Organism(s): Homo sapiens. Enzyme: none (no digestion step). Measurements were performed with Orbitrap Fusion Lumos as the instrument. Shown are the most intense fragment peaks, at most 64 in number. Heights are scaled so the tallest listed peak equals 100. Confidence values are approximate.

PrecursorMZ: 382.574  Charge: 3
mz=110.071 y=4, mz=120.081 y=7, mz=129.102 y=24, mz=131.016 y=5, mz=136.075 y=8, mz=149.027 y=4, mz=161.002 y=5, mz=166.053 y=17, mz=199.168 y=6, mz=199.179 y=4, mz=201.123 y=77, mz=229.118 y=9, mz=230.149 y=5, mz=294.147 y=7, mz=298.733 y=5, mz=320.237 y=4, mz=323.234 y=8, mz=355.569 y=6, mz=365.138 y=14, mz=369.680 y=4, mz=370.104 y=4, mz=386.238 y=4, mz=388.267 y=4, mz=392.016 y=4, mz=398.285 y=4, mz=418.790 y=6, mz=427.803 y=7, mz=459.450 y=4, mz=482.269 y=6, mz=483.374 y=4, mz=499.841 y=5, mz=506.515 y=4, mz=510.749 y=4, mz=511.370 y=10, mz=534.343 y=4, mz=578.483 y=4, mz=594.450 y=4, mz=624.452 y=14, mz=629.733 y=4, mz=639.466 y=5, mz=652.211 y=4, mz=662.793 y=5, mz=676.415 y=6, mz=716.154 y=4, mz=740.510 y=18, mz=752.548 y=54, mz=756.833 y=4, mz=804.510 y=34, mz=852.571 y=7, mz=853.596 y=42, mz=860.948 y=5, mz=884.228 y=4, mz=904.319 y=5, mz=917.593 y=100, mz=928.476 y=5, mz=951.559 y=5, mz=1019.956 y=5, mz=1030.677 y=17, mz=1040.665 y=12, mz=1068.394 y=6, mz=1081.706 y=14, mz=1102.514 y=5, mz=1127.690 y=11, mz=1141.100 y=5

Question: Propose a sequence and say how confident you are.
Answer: DLLKRILKM[+15.9949], probability 0.99

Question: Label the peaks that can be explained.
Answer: 166.053 = y1, 294.147 = y2, 676.415 = y5, 804.510 = y6, 917.593 = y7, 1030.677 = y8, 229.118 = b2, 852.571 = b7, 230.149 = y2-CH4SO, 740.510 = y6-CH4SO, 853.596 = y7-CH4SO, 201.123 = a2, 398.285 = internal-LKR, 511.370 = internal-LLKR

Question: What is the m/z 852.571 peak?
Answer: m/z 852.571 represents b7, namely the first 7 residues (DLLKRIL), charge 1+.

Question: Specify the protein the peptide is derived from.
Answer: CASP8 and FADD-like apoptosis regulator (CFLAR, O15519), residues 66 to 74.